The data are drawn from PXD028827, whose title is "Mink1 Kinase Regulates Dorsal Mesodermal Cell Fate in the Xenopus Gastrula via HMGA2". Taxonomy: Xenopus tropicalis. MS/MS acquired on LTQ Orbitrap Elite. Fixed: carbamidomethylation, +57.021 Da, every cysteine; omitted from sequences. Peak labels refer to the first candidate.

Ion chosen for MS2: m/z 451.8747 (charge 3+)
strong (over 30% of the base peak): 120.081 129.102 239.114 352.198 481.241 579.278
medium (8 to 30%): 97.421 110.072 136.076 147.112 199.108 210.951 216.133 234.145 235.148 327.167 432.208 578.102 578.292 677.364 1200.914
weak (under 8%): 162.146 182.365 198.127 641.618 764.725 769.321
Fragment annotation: y_1+ +K (147.112) | y_2+ +S (234.145) | b_2+ +TH (239.114) | b_3+ +I (352.198) | b_4+ +E (481.241) | b_5+ +P (578.292) | b_6+ +V (677.364) | y_1-H2O+ (129.102) | y_2-H2O+ (216.133) | y_4-H3PO4+ (432.208) | y_5-H3PO4+ (579.278) | imm H (110.072) | imm F (120.081)
Call: THIEPVFS[Phospho]ESK [95%]; alternatively THIEPVFSES[Phospho]K [5%]
The peaks do not settle the modification site.
PTMs: phosphorylation on S8
Molecular formula: C57H89N14O22P
Error: +0.7 ppm
Explained intensity: 77%
Cleavages seen: 7 of 10
Neutral mass: 1352.602 Da